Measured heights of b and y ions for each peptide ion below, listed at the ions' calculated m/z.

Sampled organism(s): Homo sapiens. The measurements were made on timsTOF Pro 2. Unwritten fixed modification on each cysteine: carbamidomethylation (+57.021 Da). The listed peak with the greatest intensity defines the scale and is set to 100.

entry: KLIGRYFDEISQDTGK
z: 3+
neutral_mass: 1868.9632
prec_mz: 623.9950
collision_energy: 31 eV
Product m/z height (%)  label
-----------------------------------
305.182     38          y3
355.270     22          b3
374.695     37          y7(2+)
420.209     27          y4
496.730     25          y9(2+)
497.279     30          b8(2+)
548.267     19          y5
561.801     77          b9(2+)
618.343     44          b10(2+)
635.299     62          y6
661.859     34          b11(2+)
729.847     35          y12(2+)
731.456     26          b6
748.384     23          y7
758.357     75          y13(2+)
783.402     38          b13(2+)
814.899     100         y14(2+)
833.925     45          b14(2+)
862.436     56          b15(2+)
871.441     60          y15(2+)
877.426     31          y8
992.453     39          y9
993.552     20          b8
1122.594    16          b9

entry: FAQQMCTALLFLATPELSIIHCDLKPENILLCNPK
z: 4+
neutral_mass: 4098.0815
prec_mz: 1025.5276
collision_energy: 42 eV
Product m/z height (%)  label
-----------------------------------
347.171     17          b3
358.208     60          y3
475.230     55          b4
518.239     75          y4
606.270     80          b5
719.908     48          y12(2+)
766.301     100         b6
857.437     96          y14(2+)
938.386     40          b8
971.534     69          y8
1051.470    37          b9
1082.566    62          y18(2+)
1164.554    19          b10
1197.630    50          y10
1203.630    80          y20(2+)
1252.156    60          y21(2+)
1302.680    49          y22(2+)
1338.198    79          y23(2+)
1394.740    64          y24(2+)
1424.707    57          b12

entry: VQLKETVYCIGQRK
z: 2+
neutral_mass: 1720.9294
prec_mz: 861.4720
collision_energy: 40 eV
Product m/z height (%)  label
-----------------------------------
598.356     96          b5
699.404     73          b6
761.409     82          y6
798.472     26          b7
924.472     27          y7
1023.540    100         y8
1124.588    48          y9
1253.631    16          y10

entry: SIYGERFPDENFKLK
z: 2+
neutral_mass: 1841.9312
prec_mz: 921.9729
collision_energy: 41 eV
Product m/z height (%)  label
-----------------------------------
388.292     77          y3
535.360     24          y4
706.352     79          b6
778.446     64          y6
853.420     73          b7
1065.500    41          b9
1194.543    100         b10
1583.749    55          b13

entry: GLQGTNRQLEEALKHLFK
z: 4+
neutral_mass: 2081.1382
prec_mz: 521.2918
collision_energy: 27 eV
Product m/z height (%)  label
-----------------------------------
428.774     65          y7(2+)
493.295     92          y8(2+)
544.324     35          y4
672.419     21          y5
785.503     44          y6
863.984     100         y14(2+)
985.583     21          y8

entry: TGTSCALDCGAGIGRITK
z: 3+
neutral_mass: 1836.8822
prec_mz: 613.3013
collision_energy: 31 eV
Product m/z height (%)  label
-----------------------------------
248.160     23          y2
260.124     35          b3
344.229     42          y6(2+)
361.245     31          y3
372.740     34          y7(2+)
408.259     35          y8(2+)
507.187     14          b5
516.785     52          y10(2+)
517.346     21          y4
574.298     100         y11(2+)
574.367     44          y5
578.224     27          b6
630.840     64          y12(2+)
666.359     60          y13(2+)
687.451     25          y6
691.308     21          b7
744.473     39          y7
746.374     27          y14(2+)
789.890     82          y15(2+)
806.335     45          b8
815.510     17          y8
840.414     22          y16(2+)
868.925     43          y17(2+)
872.531     36          y9
1023.387    14          b10
1032.562    21          y10
1094.424    10          b11
1147.589    34          y11
1151.446    20          b12
1260.673    17          y12

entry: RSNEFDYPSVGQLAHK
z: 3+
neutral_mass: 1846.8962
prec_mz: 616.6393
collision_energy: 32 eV
Product m/z height (%)  label
-----------------------------------
284.172     4           y2
355.209     6           y3
358.183     17          b3
376.724     14          y7(2+)
468.767     21          y9(2+)
487.226     16          b4
550.298     21          y10(2+)
596.352     15          y5
607.812     18          y11(2+)
626.783     19          b11(2+)
634.294     19          b5
653.373     30          y6
681.346     20          y12(2+)
749.321     100         b6
752.441     49          y7
839.473     28          y8
851.403     17          b15(2+)
912.385     35          b7
936.526     11          y9
1099.589    2           y10
1195.538    11          b10
1214.616    14          y11

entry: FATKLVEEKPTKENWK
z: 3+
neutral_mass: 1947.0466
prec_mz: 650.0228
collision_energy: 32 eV
Product m/z height (%)  label
-----------------------------------
330.708     67          b6(2+)
395.229     90          b7(2+)
459.750     43          b8(2+)
515.788     64          y8(2+)
572.324     49          b10(2+)
580.309     70          y9(2+)
644.830     61          y10(2+)
660.408     100         b6
686.895     77          b12(2+)
750.906     63          y12(2+)
789.451     61          b7
808.438     51          b14(2+)
814.954     66          y13(2+)
865.478     29          y14(2+)
901.478     43          b15(2+)
902.473     57          y7
918.493     21          b8
1030.568    41          y8
1143.641    36          b10
1159.611    26          y9
1288.653    32          y10